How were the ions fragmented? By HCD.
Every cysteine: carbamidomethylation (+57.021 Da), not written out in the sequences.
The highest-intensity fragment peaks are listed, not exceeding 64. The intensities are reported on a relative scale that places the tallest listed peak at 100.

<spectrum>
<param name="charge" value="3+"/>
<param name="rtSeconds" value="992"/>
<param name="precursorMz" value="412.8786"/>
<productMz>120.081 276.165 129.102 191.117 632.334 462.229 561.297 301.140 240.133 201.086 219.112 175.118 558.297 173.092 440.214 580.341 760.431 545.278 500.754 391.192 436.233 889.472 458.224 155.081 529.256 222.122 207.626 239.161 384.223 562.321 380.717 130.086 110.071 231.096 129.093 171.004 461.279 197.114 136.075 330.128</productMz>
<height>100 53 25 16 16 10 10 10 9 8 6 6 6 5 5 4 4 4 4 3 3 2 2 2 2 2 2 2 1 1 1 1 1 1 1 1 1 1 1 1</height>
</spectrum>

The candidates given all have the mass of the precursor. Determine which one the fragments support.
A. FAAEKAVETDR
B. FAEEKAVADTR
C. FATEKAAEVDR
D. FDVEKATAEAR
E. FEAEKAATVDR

Option B: FAEEKAVADTR. Matched b and y fragment ions: 4 for A, 11 for B, 3 for C, 2 for D and 7 for E.

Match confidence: almost certain
Annotation: 120.081 imm. F | 276.165 y2 | 191.117 a2 | 632.334 y6 | 462.229 y4 | 561.297 y5 | 201.086 int AE | 219.112 b2 | 175.118 y1 | 173.092 int AE-CO | 760.431 y7 | 545.278 y10 2+ | 500.754 y9-H2O 2+ | 391.192 y3 | 436.233 y8-H2O 2+ | 889.472 y8 | 458.224 int AEEK | 380.717 y7 2+ | 330.128 int AEE